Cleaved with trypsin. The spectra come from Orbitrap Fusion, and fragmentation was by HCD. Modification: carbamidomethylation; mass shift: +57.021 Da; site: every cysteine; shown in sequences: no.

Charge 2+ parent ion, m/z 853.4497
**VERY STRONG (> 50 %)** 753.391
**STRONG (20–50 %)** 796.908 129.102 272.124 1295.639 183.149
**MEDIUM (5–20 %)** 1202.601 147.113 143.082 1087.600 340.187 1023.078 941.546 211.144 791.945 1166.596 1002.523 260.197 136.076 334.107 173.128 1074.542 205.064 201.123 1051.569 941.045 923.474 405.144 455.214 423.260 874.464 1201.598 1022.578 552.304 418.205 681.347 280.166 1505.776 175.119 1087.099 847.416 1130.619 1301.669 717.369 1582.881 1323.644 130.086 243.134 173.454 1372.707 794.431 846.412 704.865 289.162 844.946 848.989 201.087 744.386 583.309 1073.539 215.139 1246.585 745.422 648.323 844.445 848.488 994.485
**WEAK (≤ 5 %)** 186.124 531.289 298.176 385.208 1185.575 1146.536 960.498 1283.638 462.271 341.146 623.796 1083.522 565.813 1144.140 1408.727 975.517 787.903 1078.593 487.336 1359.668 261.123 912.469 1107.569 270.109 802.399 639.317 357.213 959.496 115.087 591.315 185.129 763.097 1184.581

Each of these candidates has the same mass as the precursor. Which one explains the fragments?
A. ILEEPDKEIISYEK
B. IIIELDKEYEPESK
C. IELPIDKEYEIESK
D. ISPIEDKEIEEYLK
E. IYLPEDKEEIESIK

Option D: ISPIEDKEIEEYLK.

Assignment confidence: almost certain
Peak annotations: 129.10 = y1-H2O, 130.09 = y1-NH3, 136.08 = Imm-Y, 147.11 = y1, 173.13 = a2, 201.12 = b2, 260.20 = y2, 280.17 = b3-H2O, 298.18 = b3, 340.19 = int PIE, 423.26 = y3, 455.21 = int PIED, 552.30 = y4, 583.31 = int PIEDK, 639.32 = y10-H2O++, 648.32 = y10++, 681.35 = y5, 704.87 = y11++, 744.39 = y12-H2O++, 753.39 = y12++, 787.90 = y13-H2O++, 794.43 = y6, 796.91 = y13++, 844.45 = p-H2O++, 844.95 = p-H2O++ M+1, 912.47 = b8, 923.47 = y7, 1051.57 = y8, 1166.60 = y9, 1283.64 = b11, 1295.64 = y10, 1408.73 = y11, 1505.78 = y12